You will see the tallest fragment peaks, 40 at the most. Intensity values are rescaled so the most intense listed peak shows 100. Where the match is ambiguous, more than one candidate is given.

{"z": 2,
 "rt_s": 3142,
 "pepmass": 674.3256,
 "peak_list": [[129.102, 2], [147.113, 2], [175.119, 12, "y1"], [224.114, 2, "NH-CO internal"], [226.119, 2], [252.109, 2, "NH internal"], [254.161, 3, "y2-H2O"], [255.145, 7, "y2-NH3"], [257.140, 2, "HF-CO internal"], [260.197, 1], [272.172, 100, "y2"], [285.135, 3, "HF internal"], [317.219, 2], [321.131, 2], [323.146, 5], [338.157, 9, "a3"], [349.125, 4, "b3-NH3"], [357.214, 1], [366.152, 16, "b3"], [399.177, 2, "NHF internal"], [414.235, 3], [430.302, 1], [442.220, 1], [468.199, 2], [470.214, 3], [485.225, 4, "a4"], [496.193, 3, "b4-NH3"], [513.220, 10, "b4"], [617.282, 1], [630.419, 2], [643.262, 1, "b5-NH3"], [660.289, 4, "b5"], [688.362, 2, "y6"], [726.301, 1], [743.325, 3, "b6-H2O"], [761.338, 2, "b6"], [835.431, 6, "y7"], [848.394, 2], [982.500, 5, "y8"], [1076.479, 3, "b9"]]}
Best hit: (carb)-ANHFFTVTDPR - very high, 99%
Modifications: carbamylation on the N-terminus
Bonds covered: 6 of 10
Precursor neutral mass: 1346.637 Da
Residues whose order the peaks leave open: A1-H3, V7-D9

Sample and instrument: The sample derives from Homo sapiens. Conditions of this sample: clinical group: histologically normal; time: adult; material: CD4+ T cells; extract: basic reversed-phase peptide fractionation; method: basic reversed-phase fractionation, LTQ Orbitrap Elite; fraction: 24. The protease here was trypsin. Tandem mass spectra were obtained by HCD.